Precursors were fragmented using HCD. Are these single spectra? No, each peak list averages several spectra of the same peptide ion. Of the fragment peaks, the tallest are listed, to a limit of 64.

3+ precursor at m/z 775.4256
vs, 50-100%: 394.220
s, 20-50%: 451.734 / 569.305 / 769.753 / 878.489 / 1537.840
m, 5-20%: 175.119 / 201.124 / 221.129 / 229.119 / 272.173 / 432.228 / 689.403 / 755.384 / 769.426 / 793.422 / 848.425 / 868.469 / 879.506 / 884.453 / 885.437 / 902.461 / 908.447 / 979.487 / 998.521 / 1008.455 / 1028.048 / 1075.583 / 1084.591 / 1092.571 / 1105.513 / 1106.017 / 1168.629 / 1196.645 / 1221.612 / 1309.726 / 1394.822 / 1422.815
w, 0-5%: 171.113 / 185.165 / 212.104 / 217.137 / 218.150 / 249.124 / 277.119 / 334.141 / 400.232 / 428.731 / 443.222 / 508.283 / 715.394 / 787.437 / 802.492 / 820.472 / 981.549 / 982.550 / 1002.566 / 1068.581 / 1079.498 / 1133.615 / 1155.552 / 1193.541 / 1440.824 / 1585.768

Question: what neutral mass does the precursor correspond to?
Evaluating 3 × (m/z − 1.00728) gives 2323.255 Da.

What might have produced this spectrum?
{"RLPSDWLLSAGLIN[Deamidated]GRNVWR": "confident"}

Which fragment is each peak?
171.11 (internal GL), 175.12 (y_1), 201.12 (internal LS), 229.12 (internal IN[Deamidated]), 394.22 (y_6^2+), 443.22 (y_7-NH3^2+), 451.73 (y_7^2+), 569.31 (b_5), 755.38 (b_6), 769.43 (b_14^2+), 769.75 (p-NH3^3+), 787.44 (y_6), 868.47 (b_7), 878.49 (y_15^2+), 885.44 (y_7-NH3), 902.46 (y_7), 981.55 (b_8), 982.55 (b_18^2+), 998.52 (y_8-NH3), 1028.05 (y_18^2+), 1068.58 (b_9), 1075.58 (b_19^2+), 1084.59 (y_19^2+), 1168.63 (y_10-NH3), 1196.65 (b_11), 1309.73 (b_12), 1394.82 (a_13), 1422.82 (b_13), 1537.84 (b_14)

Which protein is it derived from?
5-methyltetrahydropteroyltriglutamate--homocysteine methyltransferase (metE, P25665), residues 279 to 298.

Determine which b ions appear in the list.
b5, b6, b7, b8, b9, b11, b12, b13, b14, b18 and b19.

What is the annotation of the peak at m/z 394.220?
The peak at m/z 394.220 is assigned to y_6^2+, which represents the last 6 residues (GRNVWR), charge 2+.

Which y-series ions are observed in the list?
y1, y6, y7, y15, y18 and y19.